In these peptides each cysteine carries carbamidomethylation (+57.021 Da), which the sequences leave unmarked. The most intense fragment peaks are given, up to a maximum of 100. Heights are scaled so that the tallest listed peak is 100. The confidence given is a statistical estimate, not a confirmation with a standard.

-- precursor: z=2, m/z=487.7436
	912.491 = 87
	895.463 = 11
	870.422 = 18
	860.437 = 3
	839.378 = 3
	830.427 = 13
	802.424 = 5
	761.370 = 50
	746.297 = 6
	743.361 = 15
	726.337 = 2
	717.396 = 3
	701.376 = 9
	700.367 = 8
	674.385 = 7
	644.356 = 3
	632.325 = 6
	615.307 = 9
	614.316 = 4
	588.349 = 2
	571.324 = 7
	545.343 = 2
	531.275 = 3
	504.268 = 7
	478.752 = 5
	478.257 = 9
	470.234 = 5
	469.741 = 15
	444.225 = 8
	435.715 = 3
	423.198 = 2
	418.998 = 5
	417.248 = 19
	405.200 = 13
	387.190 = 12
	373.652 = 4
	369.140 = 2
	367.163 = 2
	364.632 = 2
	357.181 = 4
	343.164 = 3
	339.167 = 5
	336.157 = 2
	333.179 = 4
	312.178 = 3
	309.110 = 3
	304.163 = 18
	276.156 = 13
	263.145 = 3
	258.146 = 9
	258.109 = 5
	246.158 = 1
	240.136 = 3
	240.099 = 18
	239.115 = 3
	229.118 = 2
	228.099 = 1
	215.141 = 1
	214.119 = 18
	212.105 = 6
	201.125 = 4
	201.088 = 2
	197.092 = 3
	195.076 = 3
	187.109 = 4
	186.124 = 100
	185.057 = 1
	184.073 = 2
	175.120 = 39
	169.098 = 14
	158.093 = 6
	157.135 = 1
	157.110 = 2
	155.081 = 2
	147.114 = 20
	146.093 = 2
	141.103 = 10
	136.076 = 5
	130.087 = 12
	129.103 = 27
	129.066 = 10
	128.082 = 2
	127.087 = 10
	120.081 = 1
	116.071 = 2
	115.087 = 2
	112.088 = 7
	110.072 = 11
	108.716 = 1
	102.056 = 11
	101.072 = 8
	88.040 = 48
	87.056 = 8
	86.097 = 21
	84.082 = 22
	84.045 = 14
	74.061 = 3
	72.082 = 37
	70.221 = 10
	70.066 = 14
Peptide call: NVEQVEEK
Conf.: 99%
Matched intensity: 42%
Cleavages seen: 7 of 7
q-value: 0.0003
Order taken from the database: none
What each peak is:
immonium V	72.08
immonium E-H2O	84.05
immonium K-NH3	84.08
a1	87.06
immonium Q	101.07
immonium E	102.06
y1-H2O	129.10
y1-NH3	130.09
y1	147.11
a2	186.12
b2-NH3	197.09
b2	214.12
y2-H2O	258.15
y2	276.16
internal VEQ-H2O	339.17
b3	343.16
internal VEQ	357.18
y3-H2O	387.19
y3	405.20
y4	504.27
y5-H2O	614.32
y5	632.33
y6-H2O	743.36
y6	761.37
y7	860.44

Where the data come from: The sample originates from Enterobacter cloacae. Conditions of this sample: strain: ATCC 23355; material: cell lysate; extract: streptavidin enrichment of click-labelled proteins. Enzyme used for proteolysis: trypsin. Spectrometer: Q Exactive Plus. Multiply charged fragments may be listed at their singly charged m/z, since the data were charge-deconvoluted.